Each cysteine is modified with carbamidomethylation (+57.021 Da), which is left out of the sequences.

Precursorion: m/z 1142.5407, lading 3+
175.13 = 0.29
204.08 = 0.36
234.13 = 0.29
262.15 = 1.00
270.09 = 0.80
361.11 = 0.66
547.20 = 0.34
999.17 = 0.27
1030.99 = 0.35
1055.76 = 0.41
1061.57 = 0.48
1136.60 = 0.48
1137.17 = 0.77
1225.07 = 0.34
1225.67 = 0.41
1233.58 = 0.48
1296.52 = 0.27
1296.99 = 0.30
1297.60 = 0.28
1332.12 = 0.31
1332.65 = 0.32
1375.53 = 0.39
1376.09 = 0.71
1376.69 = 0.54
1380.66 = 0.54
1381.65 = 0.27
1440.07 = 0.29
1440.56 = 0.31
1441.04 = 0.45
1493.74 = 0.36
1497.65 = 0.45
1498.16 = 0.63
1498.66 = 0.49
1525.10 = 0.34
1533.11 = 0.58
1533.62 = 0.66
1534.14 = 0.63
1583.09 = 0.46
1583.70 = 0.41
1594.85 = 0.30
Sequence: TCVADESAE(+14.02)NCDKSLHTLFGDKLCTVATLR (prob. 85%)
Calculated mass: 3424.6061 Da | Mass error: -1.7 ppm | Cleavages seen: 15 of 29 | Source protein: Albumin (ALB, P02768) | Location: 76-105 | Organism: Homo sapiens | Stretches of unproven order: T1-C2, N10-D12, K13-H16, G20-D21, K22-L29
Peak annotations: y1 175.13; y9 1061.57; y11 1233.58; y12 1380.66; y13 1493.74; y14 1594.85; y18^2+ 1030.99; y21^2+ 1225.07; y22^2+ 1296.99; y23^2+ 1332.65; y24^2+ 1376.09; y25^2+ 1440.56; y26^2+ 1498.16; y26^3+ 999.17; y27^2+ 1533.62; y28^2+ 1583.09; y28^3+ 1055.76; b2 262.15; b3 361.11; b5 547.20; y2-H2O 270.09; a2 234.13; p-H2O^3+ 1136.60; y12 iso1 1381.65

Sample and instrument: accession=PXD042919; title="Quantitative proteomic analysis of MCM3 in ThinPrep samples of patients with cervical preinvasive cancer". Derived from Homo sapiens. Pilot clinical proteomics study testing whether proteins measured in residual ThinPrep cervical cytology samples (notably MCM3 and EVPL) can discriminate women with no lesion (NILM), ASC-US and low-grade lesion or worse (≥LSIL). These runs are the label-free DDA shotgun analyses of individual patient ThinPrep samples, measured in monthly batches on two Orbitrap instruments; targeted PRM was used for quantification. The sample: material: cervical cytology cells (ThinPrep liquid-based sample); method: Orbitrap Fusion Lumos, DDA. enzyme=trypsin. The fragment scans are low resolution (about ±0.5 m/z).